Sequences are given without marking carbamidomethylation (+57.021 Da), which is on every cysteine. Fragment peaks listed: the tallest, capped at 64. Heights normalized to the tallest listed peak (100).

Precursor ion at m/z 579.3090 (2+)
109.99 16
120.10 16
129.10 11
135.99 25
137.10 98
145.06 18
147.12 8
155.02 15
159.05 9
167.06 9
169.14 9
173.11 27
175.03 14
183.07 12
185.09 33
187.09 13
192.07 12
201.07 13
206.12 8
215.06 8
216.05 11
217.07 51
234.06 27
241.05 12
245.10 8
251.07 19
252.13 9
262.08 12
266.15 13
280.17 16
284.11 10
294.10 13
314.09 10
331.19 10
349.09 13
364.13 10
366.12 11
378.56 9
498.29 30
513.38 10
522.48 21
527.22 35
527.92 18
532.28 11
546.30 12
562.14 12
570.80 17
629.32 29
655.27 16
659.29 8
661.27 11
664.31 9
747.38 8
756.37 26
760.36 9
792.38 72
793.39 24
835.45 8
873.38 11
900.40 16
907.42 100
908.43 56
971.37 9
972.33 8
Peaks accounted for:
- y1, 185.09
- y4, 498.29
- y5, 629.32
- y6, 792.38
- y7, 907.42
- y8²⁺, 522.48
- b2, 251.07
- b3, 366.12
- b6, 747.38
- y1-H2O, 167.06
- y2-H2O, 280.17
- b2-NH3, 234.06
- b3-NH3, 349.09
- imm Y, 135.99
- y6 13C, 793.39
- y7 13C, 908.43
Best hit: NK[Label:13C(6)15N(2)]DYMSIIR[Label:13C(6)15N(4)]
Chance of being right: 99%
Mods: a heavy SILAC label on K2 and a heavy SILAC label on R9
Molecular formula: C37[13C]12H82N8[15N]6O15S
Calculated mass: 1156.6029 Da
Error: +0.4 ppm
Share of listed intensity explained: 40%
Cleavages seen: 7 of 8
Taxon: Homo sapiens
Measured neutral mass: 1156.603 Da
Stretches of unproven order: none

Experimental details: This sample is of Homo sapiens origin. The mass spectrometer used for acquisition was Orbitrap Fusion. Expect fragment mass errors of up to 0.5 m/z.